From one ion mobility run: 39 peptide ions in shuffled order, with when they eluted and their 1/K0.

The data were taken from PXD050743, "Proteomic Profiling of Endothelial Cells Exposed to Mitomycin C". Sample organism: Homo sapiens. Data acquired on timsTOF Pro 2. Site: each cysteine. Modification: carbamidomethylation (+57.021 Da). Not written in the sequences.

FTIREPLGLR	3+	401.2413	33.1	0.719
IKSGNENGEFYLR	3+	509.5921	18.2	0.796
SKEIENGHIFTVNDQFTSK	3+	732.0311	25.7	0.903
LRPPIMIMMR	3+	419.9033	42.7	0.730
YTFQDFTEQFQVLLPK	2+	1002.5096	62.2	1.174
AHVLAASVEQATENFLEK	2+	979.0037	46.3	1.254
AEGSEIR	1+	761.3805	7.7	1.058
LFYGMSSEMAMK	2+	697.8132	37.2	0.971
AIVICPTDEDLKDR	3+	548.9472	24.3	0.823
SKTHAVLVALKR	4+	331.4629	11.0	0.710
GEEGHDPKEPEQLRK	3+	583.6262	6.8	0.828
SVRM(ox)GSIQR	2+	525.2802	11.4	0.854
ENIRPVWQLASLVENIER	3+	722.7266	60.3	0.943
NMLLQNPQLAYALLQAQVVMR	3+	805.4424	62.0	1.068
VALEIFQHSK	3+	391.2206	28.1	0.726
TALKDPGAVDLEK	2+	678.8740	17.4	0.979
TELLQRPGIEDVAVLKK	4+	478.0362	33.2	0.796
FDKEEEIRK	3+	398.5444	7.1	0.683
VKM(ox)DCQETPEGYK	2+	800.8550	7.7	1.027
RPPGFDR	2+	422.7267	7.8	0.759
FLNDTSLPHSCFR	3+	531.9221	28.6	0.835
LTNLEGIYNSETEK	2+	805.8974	28.4	1.023
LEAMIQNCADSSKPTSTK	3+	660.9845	14.8	0.897
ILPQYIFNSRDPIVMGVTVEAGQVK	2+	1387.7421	56.1	1.405
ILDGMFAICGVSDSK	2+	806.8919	49.4	1.043
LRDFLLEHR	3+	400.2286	21.2	0.723
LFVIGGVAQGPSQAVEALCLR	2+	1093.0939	57.8	1.217
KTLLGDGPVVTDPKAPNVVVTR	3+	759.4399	32.9	1.007
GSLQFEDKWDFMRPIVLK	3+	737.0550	53.0	0.964
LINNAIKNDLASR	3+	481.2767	19.8	0.785
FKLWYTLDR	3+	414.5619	40.7	0.749
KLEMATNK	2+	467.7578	7.3	0.806
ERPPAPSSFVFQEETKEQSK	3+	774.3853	24.5	1.023
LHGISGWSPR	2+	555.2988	19.7	0.897
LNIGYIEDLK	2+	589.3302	41.8	0.918
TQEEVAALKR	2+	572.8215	10.0	0.906
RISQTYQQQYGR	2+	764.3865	8.6	0.999
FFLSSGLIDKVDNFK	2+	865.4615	52.3	1.166
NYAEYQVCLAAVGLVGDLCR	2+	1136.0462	58.9	1.237